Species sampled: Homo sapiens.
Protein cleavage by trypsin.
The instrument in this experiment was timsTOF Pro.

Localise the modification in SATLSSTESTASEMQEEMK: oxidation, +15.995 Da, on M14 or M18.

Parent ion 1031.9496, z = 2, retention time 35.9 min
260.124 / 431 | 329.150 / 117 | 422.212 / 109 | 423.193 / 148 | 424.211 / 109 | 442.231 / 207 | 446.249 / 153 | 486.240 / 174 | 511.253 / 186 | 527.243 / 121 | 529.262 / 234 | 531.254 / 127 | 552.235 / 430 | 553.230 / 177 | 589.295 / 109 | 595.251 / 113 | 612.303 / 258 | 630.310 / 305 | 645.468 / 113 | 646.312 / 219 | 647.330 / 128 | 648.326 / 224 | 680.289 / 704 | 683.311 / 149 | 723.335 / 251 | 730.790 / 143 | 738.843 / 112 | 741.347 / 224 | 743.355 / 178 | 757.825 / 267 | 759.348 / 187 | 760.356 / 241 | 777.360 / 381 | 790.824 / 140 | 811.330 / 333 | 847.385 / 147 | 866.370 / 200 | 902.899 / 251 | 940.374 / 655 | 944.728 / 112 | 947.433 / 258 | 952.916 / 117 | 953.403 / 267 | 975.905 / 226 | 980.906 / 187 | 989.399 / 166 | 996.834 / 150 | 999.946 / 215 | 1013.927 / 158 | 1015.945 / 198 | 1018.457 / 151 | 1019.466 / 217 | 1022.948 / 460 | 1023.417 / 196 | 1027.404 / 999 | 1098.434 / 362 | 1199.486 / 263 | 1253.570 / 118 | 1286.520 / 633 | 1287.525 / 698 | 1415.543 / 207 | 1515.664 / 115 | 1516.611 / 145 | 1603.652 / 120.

Localization to M18 is in line with y3 at 423.193, y4 at 552.235 and y5 at 680.289; localization to M14 is not. The residue carrying it is M18: SATLSSTESTASEMQEEM(+15.99)K.

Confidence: firm, 99%
Peak labels:
  260.124 b3
  423.193 y3
  442.231 b5-H2O
  529.262 b6-H2O
  552.235 y4
  630.310 b7-H2O
  648.326 b7
  680.289 y5
  759.348 b8-H2O
  777.360 b8
  811.330 y6
  940.374 y7
  947.433 b10-H2O
  952.916 y17^2
  999.946 precursor-CH4SO^2
  1018.457 b11-H2O
  1022.948 precursor-H2O^2
  1023.417 precursor-NH3^2
  1027.404 y8
  1098.434 y9
  1199.486 y10
  1286.520 y11
  1287.525 y11 M+1
  1415.543 y12
  1516.611 y13
  1603.652 y14